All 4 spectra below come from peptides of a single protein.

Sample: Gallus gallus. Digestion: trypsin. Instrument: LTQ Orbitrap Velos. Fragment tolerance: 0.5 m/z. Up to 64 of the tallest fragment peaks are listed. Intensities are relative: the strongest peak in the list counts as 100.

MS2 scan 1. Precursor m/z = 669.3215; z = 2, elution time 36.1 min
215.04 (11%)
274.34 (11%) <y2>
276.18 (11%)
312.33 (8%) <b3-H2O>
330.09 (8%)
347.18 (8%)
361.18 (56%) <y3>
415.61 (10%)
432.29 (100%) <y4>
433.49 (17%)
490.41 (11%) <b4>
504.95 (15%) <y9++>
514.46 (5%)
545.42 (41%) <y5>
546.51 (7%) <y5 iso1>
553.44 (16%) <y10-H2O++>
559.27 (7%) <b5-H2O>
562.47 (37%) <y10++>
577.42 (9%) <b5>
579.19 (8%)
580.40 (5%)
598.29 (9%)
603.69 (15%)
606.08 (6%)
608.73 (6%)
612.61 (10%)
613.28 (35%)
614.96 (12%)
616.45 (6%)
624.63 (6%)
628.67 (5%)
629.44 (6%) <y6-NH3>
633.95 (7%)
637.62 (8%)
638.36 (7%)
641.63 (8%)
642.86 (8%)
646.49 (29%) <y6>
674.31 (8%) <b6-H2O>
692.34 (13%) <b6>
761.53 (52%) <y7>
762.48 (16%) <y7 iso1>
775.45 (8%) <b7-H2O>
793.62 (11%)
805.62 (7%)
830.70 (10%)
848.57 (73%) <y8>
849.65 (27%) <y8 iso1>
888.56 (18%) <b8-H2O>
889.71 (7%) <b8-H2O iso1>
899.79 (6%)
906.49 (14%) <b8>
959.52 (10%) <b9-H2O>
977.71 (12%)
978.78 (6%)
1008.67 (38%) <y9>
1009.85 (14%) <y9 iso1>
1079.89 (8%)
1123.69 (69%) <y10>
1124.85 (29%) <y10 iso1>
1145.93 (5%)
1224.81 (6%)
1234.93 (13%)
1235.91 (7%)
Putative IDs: {"LTDC(+57.02)SDTIASVR": "99%"}

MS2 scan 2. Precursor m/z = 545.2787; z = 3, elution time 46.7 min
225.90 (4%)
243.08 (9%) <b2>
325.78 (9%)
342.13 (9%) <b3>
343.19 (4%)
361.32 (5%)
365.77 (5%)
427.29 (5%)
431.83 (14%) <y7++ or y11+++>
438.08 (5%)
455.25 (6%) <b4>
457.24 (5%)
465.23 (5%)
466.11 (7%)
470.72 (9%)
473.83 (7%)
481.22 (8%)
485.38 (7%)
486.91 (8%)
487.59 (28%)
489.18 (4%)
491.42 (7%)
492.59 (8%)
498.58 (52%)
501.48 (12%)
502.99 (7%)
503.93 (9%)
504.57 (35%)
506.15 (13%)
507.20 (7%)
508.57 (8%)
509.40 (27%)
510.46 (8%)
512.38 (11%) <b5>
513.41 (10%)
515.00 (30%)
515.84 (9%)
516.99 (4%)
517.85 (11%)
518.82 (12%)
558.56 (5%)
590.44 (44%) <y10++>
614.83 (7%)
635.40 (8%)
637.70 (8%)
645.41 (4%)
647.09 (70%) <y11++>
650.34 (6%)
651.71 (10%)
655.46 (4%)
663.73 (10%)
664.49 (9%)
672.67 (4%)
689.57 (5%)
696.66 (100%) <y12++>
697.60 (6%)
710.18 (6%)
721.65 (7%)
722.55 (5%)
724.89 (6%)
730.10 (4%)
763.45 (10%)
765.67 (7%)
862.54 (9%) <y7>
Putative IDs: {"NQVLGM(+15.99)LETAEKER": "95%"}

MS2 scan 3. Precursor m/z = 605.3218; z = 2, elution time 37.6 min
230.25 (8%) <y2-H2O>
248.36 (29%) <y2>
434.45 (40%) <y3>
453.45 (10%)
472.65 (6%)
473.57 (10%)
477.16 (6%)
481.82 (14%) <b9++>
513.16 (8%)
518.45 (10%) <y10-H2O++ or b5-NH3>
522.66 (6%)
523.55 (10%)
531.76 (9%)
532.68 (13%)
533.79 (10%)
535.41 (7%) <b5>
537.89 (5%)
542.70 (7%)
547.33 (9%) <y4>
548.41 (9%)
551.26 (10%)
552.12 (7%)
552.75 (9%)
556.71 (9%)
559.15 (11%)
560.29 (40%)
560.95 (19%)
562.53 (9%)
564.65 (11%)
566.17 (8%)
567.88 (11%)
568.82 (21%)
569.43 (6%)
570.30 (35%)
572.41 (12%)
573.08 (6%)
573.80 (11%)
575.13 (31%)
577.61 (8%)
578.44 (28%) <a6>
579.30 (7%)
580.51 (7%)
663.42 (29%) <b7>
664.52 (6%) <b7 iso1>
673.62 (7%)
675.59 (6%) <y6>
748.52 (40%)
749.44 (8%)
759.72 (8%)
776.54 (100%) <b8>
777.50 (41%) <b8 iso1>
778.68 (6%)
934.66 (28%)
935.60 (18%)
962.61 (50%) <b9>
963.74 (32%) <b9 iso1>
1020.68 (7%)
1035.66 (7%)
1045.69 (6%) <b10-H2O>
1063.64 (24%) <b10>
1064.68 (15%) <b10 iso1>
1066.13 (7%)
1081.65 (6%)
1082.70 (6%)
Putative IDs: {"RFGSSAGLWTK": "98%"}

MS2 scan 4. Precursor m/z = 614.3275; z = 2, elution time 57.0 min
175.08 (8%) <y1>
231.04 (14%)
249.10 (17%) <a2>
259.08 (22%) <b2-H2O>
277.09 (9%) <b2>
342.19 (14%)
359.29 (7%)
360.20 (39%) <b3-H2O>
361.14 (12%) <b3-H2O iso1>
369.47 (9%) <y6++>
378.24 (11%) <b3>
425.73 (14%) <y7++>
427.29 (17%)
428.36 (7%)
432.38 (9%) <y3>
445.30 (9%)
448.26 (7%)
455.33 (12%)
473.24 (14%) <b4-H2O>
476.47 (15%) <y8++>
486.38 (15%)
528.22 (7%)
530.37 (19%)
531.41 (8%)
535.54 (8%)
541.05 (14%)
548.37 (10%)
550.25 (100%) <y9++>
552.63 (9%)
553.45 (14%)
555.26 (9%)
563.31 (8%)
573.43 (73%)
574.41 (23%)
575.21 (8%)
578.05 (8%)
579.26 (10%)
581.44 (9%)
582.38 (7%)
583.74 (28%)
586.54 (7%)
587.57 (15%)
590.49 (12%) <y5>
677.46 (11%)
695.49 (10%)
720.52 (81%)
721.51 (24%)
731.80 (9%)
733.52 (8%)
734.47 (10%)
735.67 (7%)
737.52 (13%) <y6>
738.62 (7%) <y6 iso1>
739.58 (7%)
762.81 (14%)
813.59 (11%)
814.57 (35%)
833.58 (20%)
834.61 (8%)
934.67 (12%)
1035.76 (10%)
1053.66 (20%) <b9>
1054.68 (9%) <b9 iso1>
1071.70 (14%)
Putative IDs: {"EFTLFSATRR": "99%"}

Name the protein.
Olfactomedin-like protein 3 (OLFML3, Q25C36).

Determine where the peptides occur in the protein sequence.
NQVLGMLETAEKER (58-71), LTDCSDTIASVR (130-141), RFGSSAGLWTK (148-158), EFTLFSATRR (186-195).

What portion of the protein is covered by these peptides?
12% (47 of 392 residues).